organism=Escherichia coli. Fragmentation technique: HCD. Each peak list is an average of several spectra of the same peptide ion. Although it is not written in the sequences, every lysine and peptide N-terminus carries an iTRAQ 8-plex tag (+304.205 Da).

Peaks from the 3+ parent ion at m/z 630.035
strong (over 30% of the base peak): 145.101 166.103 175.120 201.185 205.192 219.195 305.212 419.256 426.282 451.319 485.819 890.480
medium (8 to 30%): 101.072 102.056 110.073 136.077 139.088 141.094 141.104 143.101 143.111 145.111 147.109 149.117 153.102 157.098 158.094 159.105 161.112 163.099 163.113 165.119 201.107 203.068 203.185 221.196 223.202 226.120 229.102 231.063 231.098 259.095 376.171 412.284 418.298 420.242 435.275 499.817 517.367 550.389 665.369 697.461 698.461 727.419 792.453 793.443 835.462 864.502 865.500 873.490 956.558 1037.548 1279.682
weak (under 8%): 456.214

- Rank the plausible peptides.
  NKFPQTELFR
How sure: very strong

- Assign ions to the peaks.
  101.072: immonium Q | 102.056: immonium E | 158.094: y1-17 | 175.120: y1 | 305.212: tag ion | 419.256: b1 | 426.282: b2^2+ | 435.275: y3 | 456.214: internal PQTE | 499.817: b3^2+ | 665.369: y5 | 727.419: b7^2+ | 793.443: y6 | 890.480: y7 | 1037.548: y8

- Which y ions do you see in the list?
  y1, y3, y5, y6, y7 and y8.

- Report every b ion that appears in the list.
  b1, b2, b3 and b7.

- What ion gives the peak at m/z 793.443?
  The peak at m/z 793.443 comes from y6, that is, the last 6 residues (QTELFR), charge 1+.